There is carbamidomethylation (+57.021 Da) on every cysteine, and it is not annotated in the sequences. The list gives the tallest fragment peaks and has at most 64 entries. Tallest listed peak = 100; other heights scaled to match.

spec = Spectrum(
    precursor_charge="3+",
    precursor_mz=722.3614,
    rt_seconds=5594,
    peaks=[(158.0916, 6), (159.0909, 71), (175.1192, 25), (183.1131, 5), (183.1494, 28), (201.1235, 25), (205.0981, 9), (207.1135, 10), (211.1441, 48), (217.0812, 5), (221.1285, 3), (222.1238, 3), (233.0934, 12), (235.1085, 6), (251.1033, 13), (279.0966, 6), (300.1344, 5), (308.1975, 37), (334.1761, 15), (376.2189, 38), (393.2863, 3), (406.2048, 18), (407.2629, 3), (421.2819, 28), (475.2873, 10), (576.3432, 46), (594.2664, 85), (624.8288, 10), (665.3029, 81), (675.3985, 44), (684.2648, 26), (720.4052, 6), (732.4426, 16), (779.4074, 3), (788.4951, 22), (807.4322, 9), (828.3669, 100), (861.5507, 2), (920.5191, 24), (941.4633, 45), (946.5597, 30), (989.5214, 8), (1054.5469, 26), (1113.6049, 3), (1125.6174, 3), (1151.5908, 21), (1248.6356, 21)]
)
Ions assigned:
y(1)-NH3 158.0916
y(1) 175.1192
int PL-CO 183.1494
int SF-CO 207.1135
int PL 211.1441
int YS-H2O 233.0934
int SF 235.1085
int YS 251.1033
int PPL 308.1975
b(3) 334.1761
y(4) 406.2048
int VPPL 407.2629
int PPLI 421.2819
y(6) 594.2664
y(12)^2 624.8288
y(7) 665.3029
y(8) 828.3669
y(9) 941.4633
y(10) 1054.5469
y(11) 1151.5908
y(12) 1248.6356
Match: YGLYSSFVPPLIYAGMGSSR
Match probability: 99%
Alternative assignments: -
Chemical formula: C101H149N23O28S; Precursor error: -1.8 ppm; Intensity explained: 60%; Bonds covered: 10 of 19; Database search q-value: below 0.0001; Observed mass: 2164.062 Da

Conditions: The sample was sourced from Arabidopsis thaliana. Experimental condition: strain: Col-0; material: roots; treatment: naphthyl acetic acid; dose: 5 µM; time: 3 days after treatment (17 days growth); medium: 0.3x Murashige and Skoog, 1% sucrose, liquid; extract: anti-GFP co-immunoprecipitation of crosslinked microsomes. Enzyme used for proteolysis: trypsin. Tandem mass spectra were obtained on Q Exactive.